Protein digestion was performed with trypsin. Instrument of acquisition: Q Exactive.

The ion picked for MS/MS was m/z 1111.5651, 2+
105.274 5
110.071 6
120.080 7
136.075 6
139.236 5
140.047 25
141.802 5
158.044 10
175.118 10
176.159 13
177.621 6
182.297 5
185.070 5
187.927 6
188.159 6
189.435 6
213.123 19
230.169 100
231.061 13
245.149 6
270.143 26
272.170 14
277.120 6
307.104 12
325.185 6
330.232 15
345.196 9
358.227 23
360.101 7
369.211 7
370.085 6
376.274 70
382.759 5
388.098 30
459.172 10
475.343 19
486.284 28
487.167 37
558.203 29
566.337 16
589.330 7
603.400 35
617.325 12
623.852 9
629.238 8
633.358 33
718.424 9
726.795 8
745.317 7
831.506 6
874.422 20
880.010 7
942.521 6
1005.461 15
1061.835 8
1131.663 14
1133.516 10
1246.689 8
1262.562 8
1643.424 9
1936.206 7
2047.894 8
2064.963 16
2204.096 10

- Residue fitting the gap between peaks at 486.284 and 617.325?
  Here the gap is 131.041, a match for methionine (M) with its residue mass of 131.040.

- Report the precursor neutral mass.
  In daltons, 2221.116, from (m/z − 1.00728) × 2.

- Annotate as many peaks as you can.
  376.274: y1 +K(tmt) | 475.343: y2 +V | 603.400: y3 +Q | 718.424: y4 +D | 831.506: y5 +L | 358.227: b1 +(tmt)-Q | 486.284: b2 +Q | 617.325: b3 +M | 874.422: b5 +QE | 1005.461: b6 +M | 1133.516: b7 +Q | 1262.562: b8 +E | 330.232: a1 | 589.330: a3 | 230.169: whole tag

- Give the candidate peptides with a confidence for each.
  (tmt)-QQMQEMQEELDQVK(tmt)
ID confidence: near certain
Alternative assignments: none found